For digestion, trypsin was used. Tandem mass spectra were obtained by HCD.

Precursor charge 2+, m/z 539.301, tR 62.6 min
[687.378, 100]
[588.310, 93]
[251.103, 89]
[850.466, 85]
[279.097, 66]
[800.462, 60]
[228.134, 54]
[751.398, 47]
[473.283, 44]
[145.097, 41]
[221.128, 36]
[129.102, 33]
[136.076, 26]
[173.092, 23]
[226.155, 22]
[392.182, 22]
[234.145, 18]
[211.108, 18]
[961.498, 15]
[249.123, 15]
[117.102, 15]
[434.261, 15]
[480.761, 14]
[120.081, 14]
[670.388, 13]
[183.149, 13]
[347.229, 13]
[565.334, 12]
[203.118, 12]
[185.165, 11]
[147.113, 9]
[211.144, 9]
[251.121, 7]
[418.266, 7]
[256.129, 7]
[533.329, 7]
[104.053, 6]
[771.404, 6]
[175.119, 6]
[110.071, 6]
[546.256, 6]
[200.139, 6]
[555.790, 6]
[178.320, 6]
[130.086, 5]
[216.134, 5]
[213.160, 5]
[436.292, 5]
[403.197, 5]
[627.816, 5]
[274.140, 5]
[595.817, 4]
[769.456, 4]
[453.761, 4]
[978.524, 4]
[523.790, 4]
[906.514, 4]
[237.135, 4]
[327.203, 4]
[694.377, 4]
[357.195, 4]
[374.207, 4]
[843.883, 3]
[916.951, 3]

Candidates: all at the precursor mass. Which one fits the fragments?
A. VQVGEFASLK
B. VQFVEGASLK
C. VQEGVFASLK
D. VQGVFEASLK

A fits best. How many b and y ions match? 10 for A, 6 for B, 7 for C and 7 for D.

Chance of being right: 90%
Not ruled out: VQVGEFALSK (5%)
Assigned peaks, taking the likeliest candidate: imm. F at 120.081; y1-H2O at 129.102; y1-NH3 at 130.086; y1 at 147.113; a2 at 200.139; b2-NH3 at 211.108; b2 at 228.134; b3 at 327.203; y3 at 347.229; y4 at 418.266; y9-H2O²⁺ at 480.761; y5 at 565.334; y6 at 694.377; y7 at 751.398; y8 at 850.466; y9-NH3 at 961.498; y9 at 978.524
Apparently also in the isolation window: TATFMPKPLYGDNGSGM(ox)HVHVSISK [z=5] - b2 at 173.092; y2 at 234.145; b3 at 274.140; y4 at 434.261; y5 at 533.329; y6 at 670.388; y7 at 769.456; y8 at 906.514